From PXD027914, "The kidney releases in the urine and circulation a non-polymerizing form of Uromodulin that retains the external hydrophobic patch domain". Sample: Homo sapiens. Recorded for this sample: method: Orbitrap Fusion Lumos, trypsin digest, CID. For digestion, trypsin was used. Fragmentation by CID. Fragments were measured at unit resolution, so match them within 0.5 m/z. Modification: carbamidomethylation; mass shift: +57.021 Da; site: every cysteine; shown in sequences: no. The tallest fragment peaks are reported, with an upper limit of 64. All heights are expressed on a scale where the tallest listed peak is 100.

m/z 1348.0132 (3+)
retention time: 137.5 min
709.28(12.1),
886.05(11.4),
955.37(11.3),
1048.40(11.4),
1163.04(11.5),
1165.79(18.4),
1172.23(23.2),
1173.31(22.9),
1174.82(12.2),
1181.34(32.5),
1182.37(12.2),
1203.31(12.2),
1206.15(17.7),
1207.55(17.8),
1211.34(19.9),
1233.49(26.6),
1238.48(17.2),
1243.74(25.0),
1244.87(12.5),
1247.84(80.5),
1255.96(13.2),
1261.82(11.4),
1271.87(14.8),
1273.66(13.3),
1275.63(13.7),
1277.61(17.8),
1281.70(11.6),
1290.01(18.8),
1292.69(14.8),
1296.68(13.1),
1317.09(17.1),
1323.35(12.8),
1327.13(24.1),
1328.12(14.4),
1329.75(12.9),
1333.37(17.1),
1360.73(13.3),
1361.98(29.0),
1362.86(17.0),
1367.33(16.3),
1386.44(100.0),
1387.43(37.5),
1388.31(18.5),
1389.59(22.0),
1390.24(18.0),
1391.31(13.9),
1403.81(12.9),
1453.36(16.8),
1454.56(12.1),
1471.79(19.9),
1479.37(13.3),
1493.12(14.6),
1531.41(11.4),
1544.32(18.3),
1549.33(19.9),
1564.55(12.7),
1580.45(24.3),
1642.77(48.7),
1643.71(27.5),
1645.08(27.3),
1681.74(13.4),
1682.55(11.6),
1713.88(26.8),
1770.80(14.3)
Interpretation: SSQSLLHSN(deam)GYN(deam)YLDWYLQKPGQSPQLLIYLGSNR, probability 70% / SSQSLLHSN(deam)GYNYLDWYLQKPGQSPQLLIYLGSNR at M+1, probability 5%
Precursor neutral mass: 4041.018 Da
Ions assigned (first sequence): 709.28 y6, 886.05 y16^2, 955.37 b9, 1181.34 y20^2, 1273.66 y11, 1277.61 b22^2, 1360.73 y12, 1471.79 y13-17, 1544.32 y26^2, 1642.77 y15, 1643.71 y15+i, 1681.74 b15, 1682.55 b15+i, 1713.88 y29^2, 1770.80 y16 or y30^2